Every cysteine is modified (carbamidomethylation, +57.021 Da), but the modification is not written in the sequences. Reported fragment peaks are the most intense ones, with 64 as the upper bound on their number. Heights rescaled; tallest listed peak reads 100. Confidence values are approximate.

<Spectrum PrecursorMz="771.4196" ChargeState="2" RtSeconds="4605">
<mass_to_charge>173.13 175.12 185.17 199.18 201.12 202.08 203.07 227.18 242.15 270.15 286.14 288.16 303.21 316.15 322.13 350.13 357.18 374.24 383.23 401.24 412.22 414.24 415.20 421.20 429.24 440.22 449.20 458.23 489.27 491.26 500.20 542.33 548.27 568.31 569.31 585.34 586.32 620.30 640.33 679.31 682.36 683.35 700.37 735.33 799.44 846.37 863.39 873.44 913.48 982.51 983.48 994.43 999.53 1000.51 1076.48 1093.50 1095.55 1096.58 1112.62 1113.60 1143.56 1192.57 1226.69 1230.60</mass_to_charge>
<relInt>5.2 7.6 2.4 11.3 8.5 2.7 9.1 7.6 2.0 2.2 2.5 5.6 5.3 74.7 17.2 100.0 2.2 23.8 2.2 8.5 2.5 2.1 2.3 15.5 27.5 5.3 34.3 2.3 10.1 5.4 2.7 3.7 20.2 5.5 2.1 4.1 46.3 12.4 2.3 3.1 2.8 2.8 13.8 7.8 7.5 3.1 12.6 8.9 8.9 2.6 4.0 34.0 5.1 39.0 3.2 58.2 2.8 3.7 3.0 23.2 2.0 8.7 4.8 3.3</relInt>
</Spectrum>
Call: SDIIISNVNPN[+0.9840]AGVK
Estimated probability: 99%
Chemical formula: C66H112N18O24 | Calculated monoisotopic mass: 1540.8097 Da | Matched intensity: 48% | Residues whose order the peaks leave open: S1-D2, G13-K15
Peak identities: 173.13 [internal IS-CO]; 199.18 [internal II-CO]; 201.12 [internal IS]; 202.08 [internal SN]; 203.07 [b2]; 227.18 [internal II]; 288.16 [a3]; 303.21 [y3]; 316.15 [b3]; 374.24 [y4]; 401.24 [a4]; 414.24 [internal ISNV]; 415.20 [internal SNVN]; 429.24 [b4]; 440.22 [internal PN[+0.9840]AGV]; 489.27 [y5]; 542.33 [b5]; 586.32 [y6]; 683.35 [y7-NH3]; 700.37 [y7]; 799.44 [y8]; 913.48 [y9]; 982.51 [y10-H2O]; 983.48 [y10-NH3]; 1000.51 [y10]; 1096.58 [y11-NH3]; 1113.60 [y11]; 1226.69 [y12]

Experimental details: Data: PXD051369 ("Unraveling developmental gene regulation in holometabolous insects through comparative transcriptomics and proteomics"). Sample: Bombyx mori. Recorded for this sample: material: whole animal; time: egg, freshly laid (white); stage: egg. Proteolytic enzyme: trypsin. The mass spectrometer used was Orbitrap Exploris 480, with HCD as the fragmentation method.